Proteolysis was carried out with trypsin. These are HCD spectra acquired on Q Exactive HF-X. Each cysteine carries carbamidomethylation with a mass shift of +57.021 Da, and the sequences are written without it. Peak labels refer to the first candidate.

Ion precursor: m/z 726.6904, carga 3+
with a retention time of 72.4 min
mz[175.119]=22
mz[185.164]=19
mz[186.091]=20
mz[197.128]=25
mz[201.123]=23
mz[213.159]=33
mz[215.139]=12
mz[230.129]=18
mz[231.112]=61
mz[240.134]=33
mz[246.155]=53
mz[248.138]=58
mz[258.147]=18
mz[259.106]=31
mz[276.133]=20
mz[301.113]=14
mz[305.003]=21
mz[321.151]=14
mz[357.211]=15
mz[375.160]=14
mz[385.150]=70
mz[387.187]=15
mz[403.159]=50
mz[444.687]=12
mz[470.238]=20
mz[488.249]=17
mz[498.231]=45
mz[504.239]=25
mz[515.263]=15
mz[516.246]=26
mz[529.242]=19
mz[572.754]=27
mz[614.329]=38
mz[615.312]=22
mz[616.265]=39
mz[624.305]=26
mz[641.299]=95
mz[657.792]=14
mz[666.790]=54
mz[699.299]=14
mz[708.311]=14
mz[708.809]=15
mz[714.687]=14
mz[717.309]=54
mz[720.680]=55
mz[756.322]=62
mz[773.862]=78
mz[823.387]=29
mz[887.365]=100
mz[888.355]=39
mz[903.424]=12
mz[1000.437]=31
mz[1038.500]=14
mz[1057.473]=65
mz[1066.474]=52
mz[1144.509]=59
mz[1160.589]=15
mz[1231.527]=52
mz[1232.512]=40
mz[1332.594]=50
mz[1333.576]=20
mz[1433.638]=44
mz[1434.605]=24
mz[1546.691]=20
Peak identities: 175.119 is y_1; 185.164 is internal LV-CO; 197.128 is internal LT-H2O; 201.123 is internal SL; 213.159 is internal LV; 215.139 is internal LT; 246.155 is y_2; 248.138 is a_2; 259.106 is b_2-NH3; 276.133 is b_2; 321.151 is y_5++; 357.211 is internal GSLV; 403.159 is b_4-NH3; 504.239 is y_4; 515.263 is b_5-H2O; 516.246 is b_5-NH3; 529.242 is y_9++; 572.754 is y_10++; 614.329 is b_6-H2O; 615.312 is b_6-NH3; 616.265 is y_11++; 641.299 is y_5; 657.792 is y_12-H2O++; 666.790 is y_12++; 708.311 is y_13-H2O++; 708.809 is y_13-NH3++; 717.309 is y_13++; 720.680 is prec-H2O+++; 756.322 is y_6; 773.862 is y_14++; 823.387 is y_15++; 887.365 is y_7; 1000.437 is y_8; 1057.473 is y_9; 1144.509 is y_10; 1160.589 is b_12-H2O; 1231.527 is y_11; 1332.594 is y_12; 1433.638 is y_13; 1546.691 is y_14
Top hit: QFGSLVLTTSSGIMDHEEAR
P(correct): 99%
Mods: none | Calculated mass: 2177.0423 Da | Precursor error: +3.3 ppm | Explained intensity: 70% | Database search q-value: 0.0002 | Measured neutral mass: 2177.049 Da